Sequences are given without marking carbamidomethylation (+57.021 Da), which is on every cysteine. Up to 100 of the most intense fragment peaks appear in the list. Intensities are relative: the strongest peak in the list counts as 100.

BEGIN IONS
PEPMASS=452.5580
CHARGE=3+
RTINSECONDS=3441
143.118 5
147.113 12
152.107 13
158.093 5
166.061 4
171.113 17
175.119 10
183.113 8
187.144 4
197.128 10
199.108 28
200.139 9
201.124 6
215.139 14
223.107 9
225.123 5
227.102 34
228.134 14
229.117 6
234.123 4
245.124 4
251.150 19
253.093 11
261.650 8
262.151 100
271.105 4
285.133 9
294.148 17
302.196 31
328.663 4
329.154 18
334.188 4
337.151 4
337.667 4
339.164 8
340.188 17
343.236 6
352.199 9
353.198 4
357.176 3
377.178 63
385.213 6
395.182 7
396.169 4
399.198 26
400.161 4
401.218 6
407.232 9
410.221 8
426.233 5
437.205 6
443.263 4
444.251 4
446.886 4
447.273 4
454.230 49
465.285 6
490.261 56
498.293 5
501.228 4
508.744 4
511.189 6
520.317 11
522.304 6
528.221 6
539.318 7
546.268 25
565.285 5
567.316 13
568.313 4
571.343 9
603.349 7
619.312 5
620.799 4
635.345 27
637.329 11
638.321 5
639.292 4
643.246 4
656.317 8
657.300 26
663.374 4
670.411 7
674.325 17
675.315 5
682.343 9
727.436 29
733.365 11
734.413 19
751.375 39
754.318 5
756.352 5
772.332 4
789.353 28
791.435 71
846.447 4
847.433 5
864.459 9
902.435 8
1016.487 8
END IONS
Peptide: PELNLDQFHDK [confident]
Modified residues: none
Elemental formula: C60H90N16O20
Theoretical neutral mass: 1354.6517 Da
Error: +0.3 ppm
Intensity explained: 32%
Bonds covered: 8 of 10
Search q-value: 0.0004
Protein match: Calnexin (CANX, A7Z066)
Protein positions: 173-183
Organism: Bos taurus
Measured neutral mass: 1354.652 Da
Specificity: one end was not made by the enzyme
Order not shown by the fragments: P1-E2, H9-D10
Fragment annotation:
  147.11 y1
  199.11 a2
  227.10 b2
  328.66 y5-18^2
  329.15 y5-17^2
  337.67 y5^2
  339.16 ELN-18 internal
  340.19 b3
  357.18 ELN internal
  395.18 y6^2
  399.20 y3
  400.16 FHD internal
  426.23 a4
  437.21 b4-17
  446.89 p-17^3
  454.23 b4
  508.74 y8^2
  528.22 DQFH internal
  539.32 a5
  546.27 y4
  565.29 y9^2
  567.32 b5
  620.80 y10-18^2
  656.32 y5-18
  657.30 y5-17
  674.33 y5
  682.34 b6
  772.33 y6-17
  789.35 y6
  902.44 y7
  1016.49 y8

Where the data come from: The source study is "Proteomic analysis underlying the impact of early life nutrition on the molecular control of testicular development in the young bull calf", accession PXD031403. Sample from Bos taurus. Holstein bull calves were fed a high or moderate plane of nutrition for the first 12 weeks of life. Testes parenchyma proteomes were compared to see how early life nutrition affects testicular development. Conditions of this sample: material: testes parenchyma. Digestion protease: trypsin. Which instrument and fragmentation? Q Exactive and HCD.